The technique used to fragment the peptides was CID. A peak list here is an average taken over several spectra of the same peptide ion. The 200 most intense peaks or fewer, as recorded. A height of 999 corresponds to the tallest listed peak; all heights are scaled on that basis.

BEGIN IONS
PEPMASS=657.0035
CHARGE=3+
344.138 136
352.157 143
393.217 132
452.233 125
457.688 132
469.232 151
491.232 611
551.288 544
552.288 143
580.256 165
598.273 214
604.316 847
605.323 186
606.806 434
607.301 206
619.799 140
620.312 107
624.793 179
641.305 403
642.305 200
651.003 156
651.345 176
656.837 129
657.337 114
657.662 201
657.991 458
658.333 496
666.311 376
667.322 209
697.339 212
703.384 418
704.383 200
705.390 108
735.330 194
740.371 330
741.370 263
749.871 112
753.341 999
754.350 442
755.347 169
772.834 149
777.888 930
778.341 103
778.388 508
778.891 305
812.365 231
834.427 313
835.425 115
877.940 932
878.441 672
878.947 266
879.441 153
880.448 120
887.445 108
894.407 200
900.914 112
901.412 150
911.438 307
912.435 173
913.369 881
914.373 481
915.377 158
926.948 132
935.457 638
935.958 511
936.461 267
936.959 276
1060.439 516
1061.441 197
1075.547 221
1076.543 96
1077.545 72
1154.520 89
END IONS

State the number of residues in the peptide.
A total of 18 residues.

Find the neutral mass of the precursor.
From (m/z − 1.00728) × 3 we get 1967.989 Da.

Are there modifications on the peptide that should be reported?
Yes; carbamidomethylation on C16.

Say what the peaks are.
[(491.232, "y4"), (604.316, "y5"), (703.384, "y6"), (1075.547, "y10"), (606.806, "y11^2"), (777.888, "y14^2"), (834.427, "y15^2"), (877.940, "y16^2"), (935.457, "y17^2"), (740.371, "y13-H2O^2"), (926.948, "y17-NH3^2"), (624.793, "b12-H2O^2"), (605.323, "y5 iso1"), (607.301, "y11^2 iso1"), (704.383, "y6 iso1"), (705.390, "y6 iso2"), (778.388, "y14^2 iso1"), (778.891, "y14^2 iso2"), (878.441, "y16^2 iso1"), (878.947, "y16^2 iso2"), (879.441, "y16^2 iso3"), (935.958, "y17^2 iso1"), (936.461, "y17^2 iso2"), (936.959, "y17^2 iso3"), (1076.543, "y10 iso1"), (1077.545, "y10 iso2")]

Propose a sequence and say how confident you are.
  VDSIGWVHGDSIVIGC(cam)VR 99%